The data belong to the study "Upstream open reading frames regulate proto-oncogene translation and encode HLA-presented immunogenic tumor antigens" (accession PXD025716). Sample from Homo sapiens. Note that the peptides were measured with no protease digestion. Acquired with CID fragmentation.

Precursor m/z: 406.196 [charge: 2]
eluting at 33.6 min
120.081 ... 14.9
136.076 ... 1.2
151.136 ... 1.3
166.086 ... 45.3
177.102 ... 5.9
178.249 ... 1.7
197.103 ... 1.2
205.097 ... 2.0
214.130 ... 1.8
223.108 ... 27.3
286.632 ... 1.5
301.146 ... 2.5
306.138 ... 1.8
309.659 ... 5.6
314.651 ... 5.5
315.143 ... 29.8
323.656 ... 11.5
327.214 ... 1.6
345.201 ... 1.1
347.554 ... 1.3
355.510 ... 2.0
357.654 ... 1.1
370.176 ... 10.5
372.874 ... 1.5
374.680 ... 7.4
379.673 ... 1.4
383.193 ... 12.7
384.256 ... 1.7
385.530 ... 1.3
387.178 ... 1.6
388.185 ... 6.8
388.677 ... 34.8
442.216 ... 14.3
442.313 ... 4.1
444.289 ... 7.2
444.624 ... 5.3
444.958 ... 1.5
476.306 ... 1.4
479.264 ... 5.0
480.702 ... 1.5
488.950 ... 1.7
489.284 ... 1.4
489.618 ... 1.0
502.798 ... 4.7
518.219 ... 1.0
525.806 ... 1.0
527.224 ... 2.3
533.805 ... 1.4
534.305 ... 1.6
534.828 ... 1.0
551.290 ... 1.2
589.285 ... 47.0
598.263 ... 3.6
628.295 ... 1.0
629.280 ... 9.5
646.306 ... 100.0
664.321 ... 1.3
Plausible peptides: {"GRGGNFGF": "99%"}
PTMs: none; Calculated mass: 810.3773 Da; Intensity explained: 70%; Backbone bonds with an ion: 4 of 7; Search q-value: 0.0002; From protein: Heterogeneous nuclear ribonucleoproteins A2/B1 (HNRNPA2B1, P22626); Location: 202-209; Measured neutral mass: 810.377 Da; Residues the ladder does not order: G1-R2, G3-N5
Interpreted peaks:
b7: 646.306
b6: 589.285
y1: 166.086
b7-NH3 2+: 315.143
y2: 223.108
F immonium: 120.081
b5: 442.216
b7 2+: 323.656
y3: 370.176
b7-NH3: 629.280
b7-H2O 2+: 314.651
y6: 598.263
y2-H2O: 205.097
b2: 214.130
b6-NH3 2+: 286.632
b2-NH3: 197.103
b7-H2O: 628.295